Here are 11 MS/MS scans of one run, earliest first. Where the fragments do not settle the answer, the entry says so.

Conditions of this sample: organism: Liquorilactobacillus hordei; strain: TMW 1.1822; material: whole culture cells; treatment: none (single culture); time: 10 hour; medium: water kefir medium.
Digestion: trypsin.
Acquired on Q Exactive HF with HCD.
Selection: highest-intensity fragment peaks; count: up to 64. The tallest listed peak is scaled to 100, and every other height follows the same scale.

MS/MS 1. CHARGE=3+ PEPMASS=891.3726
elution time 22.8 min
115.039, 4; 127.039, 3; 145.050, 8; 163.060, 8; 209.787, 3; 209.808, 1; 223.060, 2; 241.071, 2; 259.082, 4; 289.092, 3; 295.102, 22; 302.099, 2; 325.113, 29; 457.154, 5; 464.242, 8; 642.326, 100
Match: unassigned
Precursor neutral mass: 2671.096 Da

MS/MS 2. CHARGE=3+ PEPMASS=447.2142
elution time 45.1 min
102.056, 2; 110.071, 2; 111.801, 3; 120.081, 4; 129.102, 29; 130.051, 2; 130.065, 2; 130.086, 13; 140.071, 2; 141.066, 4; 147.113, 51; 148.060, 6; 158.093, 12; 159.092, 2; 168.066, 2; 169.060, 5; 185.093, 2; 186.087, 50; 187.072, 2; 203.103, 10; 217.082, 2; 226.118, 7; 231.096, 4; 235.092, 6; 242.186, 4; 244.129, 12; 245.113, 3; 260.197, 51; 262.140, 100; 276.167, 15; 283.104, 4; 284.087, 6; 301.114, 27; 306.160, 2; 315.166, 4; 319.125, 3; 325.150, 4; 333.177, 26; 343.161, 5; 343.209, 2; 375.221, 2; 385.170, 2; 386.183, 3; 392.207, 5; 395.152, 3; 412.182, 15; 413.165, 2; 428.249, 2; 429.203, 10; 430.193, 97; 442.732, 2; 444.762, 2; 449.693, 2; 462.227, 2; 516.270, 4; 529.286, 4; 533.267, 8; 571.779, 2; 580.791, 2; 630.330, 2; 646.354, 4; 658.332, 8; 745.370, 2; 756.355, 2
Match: unknown
Precursor neutral mass: 1338.621 Da

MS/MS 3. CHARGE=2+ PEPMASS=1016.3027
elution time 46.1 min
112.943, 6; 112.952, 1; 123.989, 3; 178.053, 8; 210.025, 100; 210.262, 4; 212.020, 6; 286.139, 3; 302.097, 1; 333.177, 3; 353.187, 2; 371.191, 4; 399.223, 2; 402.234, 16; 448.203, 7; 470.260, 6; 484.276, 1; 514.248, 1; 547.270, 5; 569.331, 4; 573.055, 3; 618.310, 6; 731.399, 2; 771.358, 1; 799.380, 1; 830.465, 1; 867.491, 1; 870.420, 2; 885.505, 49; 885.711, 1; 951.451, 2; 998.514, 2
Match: no confident match
Precursor neutral mass: 2030.591 Da

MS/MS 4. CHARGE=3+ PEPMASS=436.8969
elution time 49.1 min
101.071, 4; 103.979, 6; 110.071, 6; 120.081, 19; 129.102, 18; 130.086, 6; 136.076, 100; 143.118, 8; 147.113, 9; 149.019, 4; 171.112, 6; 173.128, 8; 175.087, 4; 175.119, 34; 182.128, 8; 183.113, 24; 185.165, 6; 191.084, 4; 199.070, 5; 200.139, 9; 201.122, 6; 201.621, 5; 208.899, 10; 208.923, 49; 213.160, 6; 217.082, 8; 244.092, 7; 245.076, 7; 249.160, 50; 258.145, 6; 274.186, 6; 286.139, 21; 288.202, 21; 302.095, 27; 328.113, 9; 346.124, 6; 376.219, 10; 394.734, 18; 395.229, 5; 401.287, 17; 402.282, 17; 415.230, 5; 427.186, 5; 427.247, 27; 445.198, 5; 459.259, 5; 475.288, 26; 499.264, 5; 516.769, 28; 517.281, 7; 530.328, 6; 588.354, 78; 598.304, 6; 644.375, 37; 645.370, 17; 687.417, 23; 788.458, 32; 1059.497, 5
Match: unassigned
Precursor neutral mass: 1307.669 Da

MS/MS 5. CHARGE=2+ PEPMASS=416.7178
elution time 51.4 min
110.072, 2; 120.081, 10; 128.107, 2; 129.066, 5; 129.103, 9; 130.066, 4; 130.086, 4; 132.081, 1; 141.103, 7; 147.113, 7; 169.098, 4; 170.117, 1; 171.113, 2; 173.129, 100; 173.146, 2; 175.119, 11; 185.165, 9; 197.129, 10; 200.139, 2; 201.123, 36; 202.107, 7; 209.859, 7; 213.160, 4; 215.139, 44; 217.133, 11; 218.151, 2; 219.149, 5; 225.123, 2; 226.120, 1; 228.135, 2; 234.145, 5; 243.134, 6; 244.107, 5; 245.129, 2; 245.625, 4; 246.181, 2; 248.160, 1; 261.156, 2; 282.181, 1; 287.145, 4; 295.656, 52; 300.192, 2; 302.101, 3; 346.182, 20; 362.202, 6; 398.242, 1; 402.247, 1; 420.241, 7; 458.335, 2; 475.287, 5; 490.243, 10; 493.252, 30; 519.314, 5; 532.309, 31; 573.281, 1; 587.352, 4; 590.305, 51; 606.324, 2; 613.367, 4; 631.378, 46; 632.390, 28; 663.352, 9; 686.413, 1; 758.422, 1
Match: EIPFGNR
Confidence in the match: uncertain, 60%
Precursor neutral mass: 831.421 Da
Interpreted peaks:
120.08	immonium F
175.12	y1
215.14	a2
225.12	b2-H2O
243.13	b2
287.15	y5-NH3++
295.66	y5++
346.18	y3
493.25	y4
573.28	y5-NH3
590.31	y5

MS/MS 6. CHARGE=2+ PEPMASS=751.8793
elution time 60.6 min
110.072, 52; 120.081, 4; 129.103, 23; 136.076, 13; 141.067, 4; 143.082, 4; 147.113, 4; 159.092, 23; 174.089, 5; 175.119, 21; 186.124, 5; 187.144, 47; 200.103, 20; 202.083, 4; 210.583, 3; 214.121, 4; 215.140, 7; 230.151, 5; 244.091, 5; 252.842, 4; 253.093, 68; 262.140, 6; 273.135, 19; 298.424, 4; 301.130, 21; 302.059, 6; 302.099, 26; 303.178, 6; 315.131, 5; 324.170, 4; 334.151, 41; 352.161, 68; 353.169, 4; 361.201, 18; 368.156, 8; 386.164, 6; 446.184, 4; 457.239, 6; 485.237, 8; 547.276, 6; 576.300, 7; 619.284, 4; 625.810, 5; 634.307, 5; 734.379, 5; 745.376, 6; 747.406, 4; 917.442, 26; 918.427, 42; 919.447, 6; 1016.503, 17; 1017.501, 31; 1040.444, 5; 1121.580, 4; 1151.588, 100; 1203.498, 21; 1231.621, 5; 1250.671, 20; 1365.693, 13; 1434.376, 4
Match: HDVPSGYLMTVQR
Confidence in the match: favoured, 65%
Precursor neutral mass: 1501.744 Da
Interpreted peaks:
110.07	immonium H
136.08	immonium Y
175.12	y1
253.09	b2
303.18	y2
324.17	a3
334.15	b3-H2O
352.16	b3
576.30	y10++
1151.59	y10
1250.67	y11
1365.69	y12

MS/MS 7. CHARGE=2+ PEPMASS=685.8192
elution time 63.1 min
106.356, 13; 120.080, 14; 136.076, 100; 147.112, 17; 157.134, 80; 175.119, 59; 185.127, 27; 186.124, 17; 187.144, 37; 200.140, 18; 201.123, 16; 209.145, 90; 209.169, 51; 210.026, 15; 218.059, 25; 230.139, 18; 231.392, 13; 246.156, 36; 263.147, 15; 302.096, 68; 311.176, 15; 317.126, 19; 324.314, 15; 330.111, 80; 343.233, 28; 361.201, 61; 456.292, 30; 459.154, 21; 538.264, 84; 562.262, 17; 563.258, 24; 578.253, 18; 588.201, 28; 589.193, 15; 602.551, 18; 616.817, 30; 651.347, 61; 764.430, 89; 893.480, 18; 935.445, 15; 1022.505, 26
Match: unassigned
Precursor neutral mass: 1369.624 Da

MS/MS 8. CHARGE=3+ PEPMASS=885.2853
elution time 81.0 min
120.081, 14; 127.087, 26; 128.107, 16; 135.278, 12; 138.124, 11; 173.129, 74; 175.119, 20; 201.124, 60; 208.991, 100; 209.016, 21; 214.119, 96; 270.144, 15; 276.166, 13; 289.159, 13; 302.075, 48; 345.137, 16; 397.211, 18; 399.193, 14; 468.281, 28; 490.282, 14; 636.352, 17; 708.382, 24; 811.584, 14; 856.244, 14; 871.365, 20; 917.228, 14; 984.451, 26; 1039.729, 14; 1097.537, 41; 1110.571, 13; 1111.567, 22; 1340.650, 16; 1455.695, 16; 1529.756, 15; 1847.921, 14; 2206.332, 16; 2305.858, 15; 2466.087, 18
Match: not identified
Precursor neutral mass: 2652.834 Da

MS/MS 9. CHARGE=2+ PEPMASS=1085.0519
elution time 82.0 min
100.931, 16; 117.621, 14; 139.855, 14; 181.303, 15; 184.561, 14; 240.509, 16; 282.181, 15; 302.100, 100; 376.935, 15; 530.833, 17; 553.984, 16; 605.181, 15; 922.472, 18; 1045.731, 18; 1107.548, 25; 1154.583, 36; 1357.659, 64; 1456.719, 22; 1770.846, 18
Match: VSIVEGQVSYGQSFSQNLAR
Confidence in the match: probable, 90%
Precursor error: +1.4 ppm; Backbone bonds with an ion: 5 of 19; Precursor neutral mass: 2168.089 Da
Interpreted peaks:
282.18	b3-H2O
922.47	y8
1107.55	y10
1357.66	y12
1456.72	y13
1770.85	y16

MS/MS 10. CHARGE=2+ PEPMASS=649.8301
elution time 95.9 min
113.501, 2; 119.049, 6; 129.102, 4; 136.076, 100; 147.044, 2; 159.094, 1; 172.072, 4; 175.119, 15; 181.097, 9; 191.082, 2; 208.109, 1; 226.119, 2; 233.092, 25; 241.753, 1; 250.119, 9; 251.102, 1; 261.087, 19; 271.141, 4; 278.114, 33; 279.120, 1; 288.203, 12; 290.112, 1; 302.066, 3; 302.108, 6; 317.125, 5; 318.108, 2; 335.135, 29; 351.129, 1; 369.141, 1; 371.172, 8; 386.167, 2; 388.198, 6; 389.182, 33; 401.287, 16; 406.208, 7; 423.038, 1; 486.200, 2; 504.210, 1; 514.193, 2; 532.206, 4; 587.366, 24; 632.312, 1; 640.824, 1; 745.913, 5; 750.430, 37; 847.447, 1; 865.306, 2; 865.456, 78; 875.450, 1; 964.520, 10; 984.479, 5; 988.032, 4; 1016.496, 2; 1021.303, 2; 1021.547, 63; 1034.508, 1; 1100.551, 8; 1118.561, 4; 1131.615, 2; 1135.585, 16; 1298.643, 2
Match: no reliable match
Precursor neutral mass: 1297.646 Da

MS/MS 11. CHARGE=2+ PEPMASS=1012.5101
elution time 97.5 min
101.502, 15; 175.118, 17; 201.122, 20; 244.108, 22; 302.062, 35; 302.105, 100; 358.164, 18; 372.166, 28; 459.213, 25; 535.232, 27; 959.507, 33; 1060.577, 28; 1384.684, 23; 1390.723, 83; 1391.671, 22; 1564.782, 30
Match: GWQYVTTQTGPLTLAMEK
Confidence in the match: probable, 90%
Precursor error: -1.4 ppm; Backbone bonds with an ion: 6 of 17; Precursor neutral mass: 2023.006 Da
Interpreted peaks:
201.12	VT internal
244.11	b2
372.17	b3
535.23	b4
959.51	y9
1060.58	y10
1390.72	y13